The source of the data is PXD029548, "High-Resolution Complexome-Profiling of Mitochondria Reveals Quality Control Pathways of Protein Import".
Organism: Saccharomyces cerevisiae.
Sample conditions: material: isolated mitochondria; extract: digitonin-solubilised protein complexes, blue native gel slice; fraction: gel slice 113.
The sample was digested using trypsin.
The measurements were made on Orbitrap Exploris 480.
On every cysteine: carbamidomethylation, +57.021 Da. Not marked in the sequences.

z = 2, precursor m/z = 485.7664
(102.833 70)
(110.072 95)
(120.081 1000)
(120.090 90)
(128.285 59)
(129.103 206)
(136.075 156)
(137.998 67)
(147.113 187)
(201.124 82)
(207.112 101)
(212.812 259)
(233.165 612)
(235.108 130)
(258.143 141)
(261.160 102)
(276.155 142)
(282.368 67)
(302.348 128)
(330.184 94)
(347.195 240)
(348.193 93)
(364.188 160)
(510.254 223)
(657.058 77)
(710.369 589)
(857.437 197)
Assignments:
147.113: y1
276.155: y2
347.195: y3
510.254: y4
710.369: y6
857.437: y7
261.160: b2
348.193: b3
129.103: y1-H2O
258.143: y2-H2O
330.184: b3-H2O
233.165: a2
201.124: int. SL
207.112: int. FS-CO
235.108: int. FS
364.188: int. SLY
120.081: immonium F
136.075: immonium Y
Leading candidate: LFSLYAEK
Match confidence: secure
Close rivals: none
PTMs: none
Calculated mass: 969.5171 Da
Precursor error: +1.1 ppm
Explained intensity: 83%
Stretches of unproven order: none